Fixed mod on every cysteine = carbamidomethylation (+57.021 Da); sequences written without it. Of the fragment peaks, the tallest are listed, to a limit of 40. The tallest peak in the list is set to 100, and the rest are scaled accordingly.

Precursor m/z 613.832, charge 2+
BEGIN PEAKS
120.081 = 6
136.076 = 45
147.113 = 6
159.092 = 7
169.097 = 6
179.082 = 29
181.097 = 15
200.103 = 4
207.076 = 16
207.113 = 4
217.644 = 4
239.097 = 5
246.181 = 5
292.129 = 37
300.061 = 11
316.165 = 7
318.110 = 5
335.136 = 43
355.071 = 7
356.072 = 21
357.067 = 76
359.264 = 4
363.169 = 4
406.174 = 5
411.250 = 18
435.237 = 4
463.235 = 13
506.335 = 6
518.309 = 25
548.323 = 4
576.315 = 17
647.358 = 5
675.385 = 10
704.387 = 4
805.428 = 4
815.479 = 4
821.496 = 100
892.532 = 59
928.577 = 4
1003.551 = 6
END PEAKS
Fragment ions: 147.113 is y1; 246.181 is y2; 359.264 is y3; 506.335 is y4; 821.496 is y7; 411.250 is y7 2+; 892.532 is y8; 207.076 is b1; 335.136 is b2; 406.174 is b3; 1003.551 is y9-NH3; 318.110 is b2-NH3; 179.082 is a1; 169.097 is internal AP; 200.103 is internal QA; 316.165 is internal PAF; 463.235 is internal PAFF; 576.315 is internal PAFFL; 675.385 is internal PAFFLV; 120.081 is F immonium; 136.076 is Y immonium
Proposed sequence: [Carbamyl]-YQAPAFFLVK
Match probability: 0.80
Not ruled out: none in contention
Neutral mass: 1225.649 Da

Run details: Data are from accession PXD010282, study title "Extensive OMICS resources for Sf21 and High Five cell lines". Organisms in this study: Spodoptera frugiperda and Trichoplusia ni. Experimental condition: strain: High Five; material: cells; extract: tryptic peptides, high pH reversed-phase prefractionated; method: MaxQuant Andromeda peak list, HCD FTMS. Cleavage enzyme: trypsin. Note that fragments of known charge are reported as if singly charged.